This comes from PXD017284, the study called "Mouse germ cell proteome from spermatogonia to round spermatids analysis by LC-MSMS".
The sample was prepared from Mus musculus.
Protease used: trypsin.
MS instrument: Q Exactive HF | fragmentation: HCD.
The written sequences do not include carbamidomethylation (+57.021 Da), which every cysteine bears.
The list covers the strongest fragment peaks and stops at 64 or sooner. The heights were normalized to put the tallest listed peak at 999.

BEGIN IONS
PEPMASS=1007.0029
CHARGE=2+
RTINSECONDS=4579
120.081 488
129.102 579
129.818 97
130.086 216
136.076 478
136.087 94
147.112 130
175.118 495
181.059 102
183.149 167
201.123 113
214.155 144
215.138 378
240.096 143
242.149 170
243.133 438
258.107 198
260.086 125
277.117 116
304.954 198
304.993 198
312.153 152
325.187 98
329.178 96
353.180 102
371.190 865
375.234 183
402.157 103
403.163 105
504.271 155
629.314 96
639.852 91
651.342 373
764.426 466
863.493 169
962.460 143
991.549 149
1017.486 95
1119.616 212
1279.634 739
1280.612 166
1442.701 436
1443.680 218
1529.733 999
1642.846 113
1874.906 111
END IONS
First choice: IEQLSYCQQVLFETVR
Certainty: 99%
Modified residues: only the fixed ones
Formula: C89H141N23O28S
Calculated mass: 2012.0037 Da
Explained intensity: 70%
Cleavages seen: 13 of 15
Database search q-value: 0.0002
From protein: Cytochrome P450 20A1 (Cyp20a1, Q8BKE6)
Species: Mus musculus
Measured neutral mass: 2011.991 Da
Residues whose order the peaks leave open: I1-E2, T14-V15
Fragment assignments:
* 1529.733 = y12
* 371.190 = b3
* 1279.634 = y10
* 175.118 = y1
* 120.081 = F immonium
* 136.076 = Y immonium
* 764.426 = y6
* 243.133 = b2
* 1442.701 = y11
* 215.138 = a2
* 651.342 = y5
* 1119.616 = y9
* 258.107 = EQ internal
* 375.234 = y3
* 242.149 = QL internal
* 863.493 = y7
* 504.271 = y4
* 991.549 = y8
* 214.155 = QL-28 internal
* 240.096 = EQ-18 internal
* 277.117 = FE internal
* 201.123 = LS internal
* 353.180 = b3-18
* 329.178 = QLS internal